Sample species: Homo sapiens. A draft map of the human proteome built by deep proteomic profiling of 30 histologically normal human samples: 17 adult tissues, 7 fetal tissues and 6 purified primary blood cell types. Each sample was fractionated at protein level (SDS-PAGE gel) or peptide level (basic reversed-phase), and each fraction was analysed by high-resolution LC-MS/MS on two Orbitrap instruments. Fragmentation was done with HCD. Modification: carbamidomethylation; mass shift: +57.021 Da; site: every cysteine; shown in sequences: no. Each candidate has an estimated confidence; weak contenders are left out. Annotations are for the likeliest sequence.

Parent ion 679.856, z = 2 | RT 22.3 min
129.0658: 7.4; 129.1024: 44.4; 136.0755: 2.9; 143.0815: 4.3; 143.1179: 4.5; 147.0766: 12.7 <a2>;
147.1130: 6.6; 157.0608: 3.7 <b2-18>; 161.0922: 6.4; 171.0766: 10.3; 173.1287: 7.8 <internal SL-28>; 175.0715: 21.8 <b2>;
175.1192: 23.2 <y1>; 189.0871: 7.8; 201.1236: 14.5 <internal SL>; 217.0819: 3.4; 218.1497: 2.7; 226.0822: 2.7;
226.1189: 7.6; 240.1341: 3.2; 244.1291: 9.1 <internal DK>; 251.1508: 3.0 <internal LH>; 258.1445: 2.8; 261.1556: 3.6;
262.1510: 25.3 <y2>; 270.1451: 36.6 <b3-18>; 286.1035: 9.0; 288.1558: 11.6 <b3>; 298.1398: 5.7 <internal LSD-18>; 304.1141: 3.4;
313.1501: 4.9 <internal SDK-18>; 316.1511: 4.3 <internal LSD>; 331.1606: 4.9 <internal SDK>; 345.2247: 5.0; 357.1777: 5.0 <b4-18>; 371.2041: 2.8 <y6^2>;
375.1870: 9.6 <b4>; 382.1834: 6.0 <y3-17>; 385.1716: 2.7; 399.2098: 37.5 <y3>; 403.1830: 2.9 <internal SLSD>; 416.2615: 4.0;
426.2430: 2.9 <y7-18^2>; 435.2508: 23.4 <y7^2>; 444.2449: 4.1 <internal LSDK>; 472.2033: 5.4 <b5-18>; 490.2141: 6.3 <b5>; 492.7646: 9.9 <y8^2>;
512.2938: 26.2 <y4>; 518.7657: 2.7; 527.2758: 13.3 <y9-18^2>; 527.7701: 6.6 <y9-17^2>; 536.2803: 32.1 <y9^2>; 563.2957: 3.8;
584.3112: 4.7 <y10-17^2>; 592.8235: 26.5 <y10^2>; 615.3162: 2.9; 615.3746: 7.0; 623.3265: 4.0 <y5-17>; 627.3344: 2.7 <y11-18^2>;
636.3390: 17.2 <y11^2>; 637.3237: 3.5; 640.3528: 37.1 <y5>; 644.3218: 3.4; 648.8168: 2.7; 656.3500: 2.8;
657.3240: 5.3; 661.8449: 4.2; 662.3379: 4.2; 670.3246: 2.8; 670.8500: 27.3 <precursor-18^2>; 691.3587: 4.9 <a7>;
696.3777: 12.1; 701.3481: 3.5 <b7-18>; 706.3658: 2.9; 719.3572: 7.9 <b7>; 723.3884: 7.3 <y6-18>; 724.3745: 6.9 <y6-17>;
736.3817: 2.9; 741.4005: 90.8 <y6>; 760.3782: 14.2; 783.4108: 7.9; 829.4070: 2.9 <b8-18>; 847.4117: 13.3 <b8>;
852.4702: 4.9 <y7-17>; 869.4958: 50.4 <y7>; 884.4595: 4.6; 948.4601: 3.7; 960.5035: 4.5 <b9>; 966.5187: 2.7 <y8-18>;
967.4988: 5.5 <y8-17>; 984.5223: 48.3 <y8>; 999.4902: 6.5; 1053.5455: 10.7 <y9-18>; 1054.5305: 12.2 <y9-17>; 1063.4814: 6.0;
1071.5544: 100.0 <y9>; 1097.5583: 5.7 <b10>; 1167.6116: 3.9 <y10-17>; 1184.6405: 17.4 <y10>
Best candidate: SSLSDKTQLHSR
Conf.: firm
Elemental formula: C55H95N19O21 | Monoisotopic mass: 1357.6950 Da | From protein: Fermitin family homolog 3 (FERMT3, Q86UX7) | Protein's organism: Homo sapiens | Precursor neutral mass: 1357.697 Da